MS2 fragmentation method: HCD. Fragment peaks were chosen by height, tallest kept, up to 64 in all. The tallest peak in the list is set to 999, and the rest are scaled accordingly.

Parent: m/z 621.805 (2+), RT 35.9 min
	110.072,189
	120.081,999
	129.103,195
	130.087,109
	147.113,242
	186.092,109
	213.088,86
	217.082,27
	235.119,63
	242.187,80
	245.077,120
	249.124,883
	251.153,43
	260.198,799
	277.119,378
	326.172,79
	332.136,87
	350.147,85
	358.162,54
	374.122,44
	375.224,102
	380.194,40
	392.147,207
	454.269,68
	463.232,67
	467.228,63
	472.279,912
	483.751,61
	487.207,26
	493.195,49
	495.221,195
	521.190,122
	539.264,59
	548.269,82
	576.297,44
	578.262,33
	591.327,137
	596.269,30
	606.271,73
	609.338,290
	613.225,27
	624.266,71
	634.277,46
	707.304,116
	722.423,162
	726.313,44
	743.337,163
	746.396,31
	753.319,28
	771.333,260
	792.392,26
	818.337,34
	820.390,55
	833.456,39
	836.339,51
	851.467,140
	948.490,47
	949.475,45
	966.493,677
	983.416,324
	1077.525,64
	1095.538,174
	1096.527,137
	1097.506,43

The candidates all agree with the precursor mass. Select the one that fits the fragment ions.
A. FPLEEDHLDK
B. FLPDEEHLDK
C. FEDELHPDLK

It is C, FEDELHPDLK. For the b and y ions, the match counts are 4 for A, 4 for B and 17 for C.

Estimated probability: 99%
Peak assignments: 110.07 -> imm. H; 120.08 -> imm. F; 129.10 -> y1-H2O; 130.09 -> y1-NH3; 147.11 -> y1; 213.09 -> PD internal; 217.08 -> ED-CO internal; 235.12 -> HP internal; 242.19 -> y2-H2O; 245.08 -> ED internal; 249.12 -> a2; 251.15 -> LH internal; 260.20 -> y2; 277.12 -> b2; 326.17 -> PDL internal; 350.15 -> HPD internal; 358.16 -> DEL internal; 374.12 -> EDE internal; 375.22 -> y3; 380.19 -> ELH internal; 392.15 -> b3; 454.27 -> y4-H2O; 463.23 -> LHPD internal; 472.28 -> y4; 483.75 -> y8²⁺; 487.21 -> EDEL internal; 493.20 -> a4; 495.22 -> DELH internal; 521.19 -> b4; 539.26 -> y9-H2O²⁺; 548.27 -> y9²⁺; 591.33 -> y5-H2O; 609.34 -> y5; 634.28 -> b5; 722.42 -> y6; 743.34 -> a6; 753.32 -> b6-H2O; 771.33 -> b6; 833.46 -> y7-H2O; 851.47 -> y7; 948.49 -> y8-H2O; 949.48 -> y8-NH3; 966.49 -> y8; 983.42 -> b8; 1077.53 -> y9-H2O; 1095.54 -> y9